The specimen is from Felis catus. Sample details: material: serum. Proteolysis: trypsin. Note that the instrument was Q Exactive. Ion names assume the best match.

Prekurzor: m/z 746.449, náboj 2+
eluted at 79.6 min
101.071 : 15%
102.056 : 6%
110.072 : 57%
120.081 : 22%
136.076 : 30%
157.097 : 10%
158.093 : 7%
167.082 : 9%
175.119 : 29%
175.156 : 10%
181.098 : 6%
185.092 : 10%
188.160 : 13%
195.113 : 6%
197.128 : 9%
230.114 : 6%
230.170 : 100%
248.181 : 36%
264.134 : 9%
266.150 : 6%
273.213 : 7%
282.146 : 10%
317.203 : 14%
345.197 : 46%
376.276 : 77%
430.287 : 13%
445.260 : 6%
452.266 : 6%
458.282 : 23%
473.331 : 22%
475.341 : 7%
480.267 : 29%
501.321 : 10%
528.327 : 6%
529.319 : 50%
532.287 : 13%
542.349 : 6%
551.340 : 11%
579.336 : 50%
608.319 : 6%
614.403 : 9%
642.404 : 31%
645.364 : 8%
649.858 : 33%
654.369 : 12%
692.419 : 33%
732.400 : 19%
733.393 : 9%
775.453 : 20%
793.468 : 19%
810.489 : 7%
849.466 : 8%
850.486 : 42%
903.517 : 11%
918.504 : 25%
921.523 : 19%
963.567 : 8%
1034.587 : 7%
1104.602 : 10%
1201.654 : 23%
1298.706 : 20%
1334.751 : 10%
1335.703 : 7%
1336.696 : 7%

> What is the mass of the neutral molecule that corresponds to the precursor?
1490.883 Da, i.e. (m/z − 1.00728) × 2.

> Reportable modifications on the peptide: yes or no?
Yes, the peptide has a TMT 6/10/11-plex tag on the N-terminus and a TMT 6/10/11-plex tag on K9.

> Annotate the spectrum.
376.276: y1 +K(tmt), 654.369: y3 +YD, 850.486: y5 +PV, 963.567: y6 +L, 345.197: b1 +(tmt)-D, 458.282: b2 +I, 529.319: b3 +A, 642.404: b4 +L, 317.203: a1, 430.287: a2, 501.321: a3, 614.403: a4, 136.076: imm Y, 230.170: whole tag

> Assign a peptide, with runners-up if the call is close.
(tmt)-DIALPVYDK(tmt)
Confidence: confident, 99%